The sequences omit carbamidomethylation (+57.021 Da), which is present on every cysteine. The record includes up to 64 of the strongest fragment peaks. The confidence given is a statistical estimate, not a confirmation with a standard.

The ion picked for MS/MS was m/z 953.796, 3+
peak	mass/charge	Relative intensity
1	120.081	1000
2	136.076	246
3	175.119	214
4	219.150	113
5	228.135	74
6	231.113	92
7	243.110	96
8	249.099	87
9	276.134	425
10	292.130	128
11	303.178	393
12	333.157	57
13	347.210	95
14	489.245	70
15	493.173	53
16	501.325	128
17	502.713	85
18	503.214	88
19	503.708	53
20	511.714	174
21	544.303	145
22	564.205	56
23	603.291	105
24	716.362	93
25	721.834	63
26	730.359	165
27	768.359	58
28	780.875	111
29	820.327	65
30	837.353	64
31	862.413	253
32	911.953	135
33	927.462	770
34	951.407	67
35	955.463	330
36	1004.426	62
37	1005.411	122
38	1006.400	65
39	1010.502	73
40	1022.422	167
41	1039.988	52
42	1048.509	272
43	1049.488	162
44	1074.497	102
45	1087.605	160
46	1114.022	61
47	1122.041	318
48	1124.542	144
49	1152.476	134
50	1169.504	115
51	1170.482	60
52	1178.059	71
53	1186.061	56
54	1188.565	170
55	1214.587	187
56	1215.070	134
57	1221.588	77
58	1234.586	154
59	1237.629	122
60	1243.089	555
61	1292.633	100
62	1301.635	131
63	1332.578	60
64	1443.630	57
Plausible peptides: {"AGFVGGQFWSVYTPCDTQNKDAVRR": "firm"}
Molecular formula: C126H187N37O38S
Theoretical neutral mass: 2858.3558 Da
Protein: Dipeptidase 1 (DPEP1, P16444)
Residues: 73-97
Order not shown by the fragments: A1-F3, P14-D16, T17-D21, A22-R24
Peak identities: imm. F at 120.081; imm. Y at 136.076; y1 at 175.119; internal-QN at 243.110; b3 at 276.134; internal-GQF at 333.157; b6 at 489.245; y4 at 501.325; y9++ at 544.303; y12-NH3++ at 721.834; y12++ at 730.359; y13++ at 780.875; y14++ at 862.413; y15++ at 911.953; y16++ at 955.463; y17-NH3++ at 1039.988; y17++ at 1048.509; y9 at 1087.605; y18++ at 1122.041; y19++ at 1186.061; y20++ at 1214.587; y21-NH3++ at 1234.586; y21++ at 1243.089; y22++ at 1292.633

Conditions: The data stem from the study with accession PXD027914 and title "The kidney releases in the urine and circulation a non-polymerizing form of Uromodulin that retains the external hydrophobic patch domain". The sample is from Homo sapiens. Recorded for this sample: material: urine; method: Orbitrap Exploris 480, FAIMS 3 compensation voltages, 180 min gradient. Digestion of the proteins employed trypsin. For these spectra the fragmentation method was HCD.